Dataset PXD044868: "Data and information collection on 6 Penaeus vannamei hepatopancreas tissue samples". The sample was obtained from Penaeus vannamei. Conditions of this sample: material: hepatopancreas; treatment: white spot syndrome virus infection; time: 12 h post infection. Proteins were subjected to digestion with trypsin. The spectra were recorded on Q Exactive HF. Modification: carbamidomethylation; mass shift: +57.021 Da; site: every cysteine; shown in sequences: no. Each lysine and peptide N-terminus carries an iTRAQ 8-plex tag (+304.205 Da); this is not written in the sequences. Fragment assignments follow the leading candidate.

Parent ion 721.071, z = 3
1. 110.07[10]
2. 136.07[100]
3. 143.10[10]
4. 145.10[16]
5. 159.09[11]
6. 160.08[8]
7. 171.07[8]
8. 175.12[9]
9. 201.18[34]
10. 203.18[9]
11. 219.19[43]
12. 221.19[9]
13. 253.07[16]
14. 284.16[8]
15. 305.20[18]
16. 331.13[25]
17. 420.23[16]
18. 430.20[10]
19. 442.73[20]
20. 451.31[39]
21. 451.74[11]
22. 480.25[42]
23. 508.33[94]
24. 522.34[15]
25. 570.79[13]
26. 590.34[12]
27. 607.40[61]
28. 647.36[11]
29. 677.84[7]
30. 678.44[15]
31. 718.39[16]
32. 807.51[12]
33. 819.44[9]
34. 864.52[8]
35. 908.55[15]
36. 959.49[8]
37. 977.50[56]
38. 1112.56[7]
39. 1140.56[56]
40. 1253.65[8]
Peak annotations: 136.07 [imm. Y]; 420.23 [b1]; 451.31 [y1]; 508.33 [y2]; 590.34 [b3]; 607.40 [y3]; 647.36 [b4]; 718.39 [b5]; 807.51 [y5]; 819.44 [b6]; 908.55 [y6]; 959.49 [b8-H2O]; 977.50 [b8]; 1140.56 [b9]; 1253.65 [b10]
Plausible peptides:
  DGLGATTGYITSLVGK [high]
Modified residues: only the fixed ones; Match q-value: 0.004; Taxon: Penaeus vannamei; Observed mass: 2160.191 Da; Order not fixed by the main ion series: G2-L3, T7-G8, S12-L13